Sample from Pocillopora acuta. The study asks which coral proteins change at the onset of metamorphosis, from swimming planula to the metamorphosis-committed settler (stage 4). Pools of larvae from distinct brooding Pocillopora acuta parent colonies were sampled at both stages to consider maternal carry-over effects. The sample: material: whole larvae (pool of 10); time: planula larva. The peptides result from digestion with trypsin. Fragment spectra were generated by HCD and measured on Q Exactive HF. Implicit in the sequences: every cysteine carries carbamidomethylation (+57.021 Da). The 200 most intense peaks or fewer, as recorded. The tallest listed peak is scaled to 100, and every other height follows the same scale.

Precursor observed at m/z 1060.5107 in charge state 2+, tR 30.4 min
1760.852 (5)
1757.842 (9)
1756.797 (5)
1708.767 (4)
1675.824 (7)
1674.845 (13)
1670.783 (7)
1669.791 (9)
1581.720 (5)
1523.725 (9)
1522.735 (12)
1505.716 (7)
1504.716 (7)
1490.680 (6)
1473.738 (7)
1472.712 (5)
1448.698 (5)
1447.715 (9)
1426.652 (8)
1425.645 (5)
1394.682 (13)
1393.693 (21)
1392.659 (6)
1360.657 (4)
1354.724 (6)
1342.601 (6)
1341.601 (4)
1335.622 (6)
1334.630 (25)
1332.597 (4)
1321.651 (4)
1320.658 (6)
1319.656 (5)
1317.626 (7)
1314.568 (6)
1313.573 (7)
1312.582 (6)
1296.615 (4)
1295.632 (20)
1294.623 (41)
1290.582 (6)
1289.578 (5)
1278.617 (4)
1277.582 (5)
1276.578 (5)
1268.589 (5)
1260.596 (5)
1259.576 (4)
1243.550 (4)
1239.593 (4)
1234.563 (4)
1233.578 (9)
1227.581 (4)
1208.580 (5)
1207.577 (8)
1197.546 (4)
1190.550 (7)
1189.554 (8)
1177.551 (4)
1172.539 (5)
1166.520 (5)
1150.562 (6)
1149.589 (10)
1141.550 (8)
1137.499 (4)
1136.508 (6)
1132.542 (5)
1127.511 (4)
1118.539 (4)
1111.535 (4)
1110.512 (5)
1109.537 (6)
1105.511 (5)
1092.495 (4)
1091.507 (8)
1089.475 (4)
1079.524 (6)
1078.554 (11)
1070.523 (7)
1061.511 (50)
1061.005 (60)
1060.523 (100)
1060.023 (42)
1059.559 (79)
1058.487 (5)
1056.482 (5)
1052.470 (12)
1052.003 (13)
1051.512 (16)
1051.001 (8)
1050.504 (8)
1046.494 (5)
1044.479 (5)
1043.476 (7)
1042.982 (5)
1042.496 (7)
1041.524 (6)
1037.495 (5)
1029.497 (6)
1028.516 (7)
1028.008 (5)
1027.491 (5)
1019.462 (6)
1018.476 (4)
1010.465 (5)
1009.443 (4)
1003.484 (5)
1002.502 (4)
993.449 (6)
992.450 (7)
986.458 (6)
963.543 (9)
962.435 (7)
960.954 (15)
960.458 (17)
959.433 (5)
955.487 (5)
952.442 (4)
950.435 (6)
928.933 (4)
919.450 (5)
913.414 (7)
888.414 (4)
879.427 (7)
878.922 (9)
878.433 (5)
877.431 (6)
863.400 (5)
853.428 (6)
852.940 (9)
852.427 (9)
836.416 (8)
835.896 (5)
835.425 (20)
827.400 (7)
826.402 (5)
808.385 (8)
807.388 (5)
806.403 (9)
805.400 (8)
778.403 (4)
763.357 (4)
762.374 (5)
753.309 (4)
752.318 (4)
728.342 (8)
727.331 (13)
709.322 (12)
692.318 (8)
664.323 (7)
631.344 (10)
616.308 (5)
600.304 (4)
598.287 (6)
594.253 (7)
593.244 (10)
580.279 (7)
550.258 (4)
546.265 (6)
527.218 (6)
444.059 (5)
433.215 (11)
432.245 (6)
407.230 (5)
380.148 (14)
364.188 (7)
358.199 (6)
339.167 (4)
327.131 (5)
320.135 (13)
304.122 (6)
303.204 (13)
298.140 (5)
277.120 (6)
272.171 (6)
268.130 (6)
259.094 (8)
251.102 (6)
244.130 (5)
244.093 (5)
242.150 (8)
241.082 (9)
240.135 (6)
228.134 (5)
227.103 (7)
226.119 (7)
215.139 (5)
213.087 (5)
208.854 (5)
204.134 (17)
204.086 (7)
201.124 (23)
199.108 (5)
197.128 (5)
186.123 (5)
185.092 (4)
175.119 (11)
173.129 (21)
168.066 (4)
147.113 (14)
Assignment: TVYSFEVSEDKGFAQEVGK
Confidence: 99%
PTMs: none
Calculated mass: 2119.0110 Da
Mass error: -1.9 ppm
Matched intensity: 27%
Cleavages seen: 16 of 18
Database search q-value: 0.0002
Protein: Uncharacterized protein (PMEA_00028557, A0AAU9VZM7)
Protein positions: 1298-1316
Measured neutral mass: 2119.007 Da
Fragment annotation: 147.113 -> y1, 204.134 -> y2, 303.204 -> y3, 432.245 -> y4, 631.344 -> y6, 778.403 -> y7, 835.425 -> y8, 963.543 -> y9, 1078.554 -> y10, 1207.577 -> y11, 1294.623 -> y12, 1393.693 -> y13, 1522.735 -> y14, 1669.791 -> y15, 878.922 -> y16^2, 960.458 -> y17^2, 201.124 -> b2, 364.188 -> b3, 598.287 -> b5, 727.331 -> b6, 826.402 -> b7, 913.414 -> b8, 1342.601 -> b12, 186.123 -> y2-H2O, 1504.716 -> y14-H2O, 1505.716 -> y14-NH3, 433.215 -> b4-H2O, 580.279 -> b5-H2O, 709.322 -> b6-H2O, 808.385 -> b7-H2O, 1268.589 -> b11-NH3, 835.896 -> b15-H2O^2, 950.435 -> b17-NH3^2, 173.129 -> a2, 1051.512 -> p-H2O^2, 244.130 -> int(DK), 251.102 -> int(YS), 277.120 -> int(FE), 879.427 -> y16^2+i, 960.954 -> y17^2+i, 1208.580 -> y11+i, 1295.632 -> y12+i, 1670.783 -> y15+i